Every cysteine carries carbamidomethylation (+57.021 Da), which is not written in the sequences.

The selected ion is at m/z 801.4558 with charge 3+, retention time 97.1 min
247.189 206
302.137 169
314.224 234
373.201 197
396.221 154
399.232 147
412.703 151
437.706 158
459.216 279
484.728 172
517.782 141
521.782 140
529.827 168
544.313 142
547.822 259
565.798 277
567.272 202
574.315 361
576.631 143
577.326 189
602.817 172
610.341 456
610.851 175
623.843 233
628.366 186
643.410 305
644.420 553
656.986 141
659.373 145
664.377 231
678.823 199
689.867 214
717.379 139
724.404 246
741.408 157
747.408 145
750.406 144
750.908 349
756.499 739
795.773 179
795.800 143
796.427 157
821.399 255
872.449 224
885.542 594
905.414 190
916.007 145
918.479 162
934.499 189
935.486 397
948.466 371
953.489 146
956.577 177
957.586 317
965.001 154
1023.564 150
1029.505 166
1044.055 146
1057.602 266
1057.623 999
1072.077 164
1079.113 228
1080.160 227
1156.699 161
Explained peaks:
- 302.137: int. TAE
- 565.798: b10-NH3^2+
- 574.315: b10^2+
- 623.843: b11^2+
- 643.410: y6
- 664.377: b12-H2O^2+
- 750.406: b14-H2O^2+
- 750.908: b14-NH3^2+
- 756.499: y7
- 795.773: parent-NH3^3+
- 821.399: b7
- 885.542: y8
- 934.499: b8
- 956.577: y9
- 1057.623: y10
- 1079.113: b20^2+
- 1156.699: y11
First choice: FKDDITTIVNVVTAEIGNILVK - good
Molecular formula: C109H184N26O34
Cleavages seen: 10 of 21
Order not shown by the fragments: F1-T7, V9-N10, G17-L20, V21-K22

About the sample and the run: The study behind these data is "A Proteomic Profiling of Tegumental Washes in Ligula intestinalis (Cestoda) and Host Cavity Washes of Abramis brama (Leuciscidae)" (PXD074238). Conditions of this sample: extract: PBS wash with protease inhibitors. The protease used was trypsin. The peptides were measured on timsTOF Pro.